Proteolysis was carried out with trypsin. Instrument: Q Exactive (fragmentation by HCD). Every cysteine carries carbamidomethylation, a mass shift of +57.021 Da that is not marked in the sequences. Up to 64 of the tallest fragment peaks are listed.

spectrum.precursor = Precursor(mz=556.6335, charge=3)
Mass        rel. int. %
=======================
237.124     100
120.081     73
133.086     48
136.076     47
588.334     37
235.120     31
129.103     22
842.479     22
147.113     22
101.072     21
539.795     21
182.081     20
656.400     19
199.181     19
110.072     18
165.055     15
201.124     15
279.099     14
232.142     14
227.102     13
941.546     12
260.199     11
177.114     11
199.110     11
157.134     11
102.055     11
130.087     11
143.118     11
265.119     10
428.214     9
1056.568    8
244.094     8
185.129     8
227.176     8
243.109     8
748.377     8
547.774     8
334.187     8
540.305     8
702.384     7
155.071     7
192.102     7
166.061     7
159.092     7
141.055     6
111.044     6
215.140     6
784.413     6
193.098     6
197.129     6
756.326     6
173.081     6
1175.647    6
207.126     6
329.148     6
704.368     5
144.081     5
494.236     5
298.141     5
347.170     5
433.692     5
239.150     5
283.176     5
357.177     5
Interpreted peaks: 147.113 y1 +K, 260.199 y2 +L, 656.400 y6, 842.479 y7 +W, 941.546 y8 +V, 588.334 y10++ +PH, 702.384 y12++ +DI, 265.119 b2 +TY, 129.103 y1-H2O, 130.087 y1-NH3, 237.124 a2, 298.141 internal-PEA, 334.187 internal-PHV, 102.055 Imm-E, 110.072 Imm-H, 136.076 Imm-Y, 159.092 Imm-W
Match: TYDIPHVWPEAVLK
Match probability: 0.99
Alternatives: none found
Chemical formula: C80H118N18O21
Mass error: +4.1 ppm
Bond coverage: 7 of 13
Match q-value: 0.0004
Neutral mass: 1666.879 Da
Residues whose order the peaks leave open: T1-Y2, D3-I4, P5-H6, P9-V12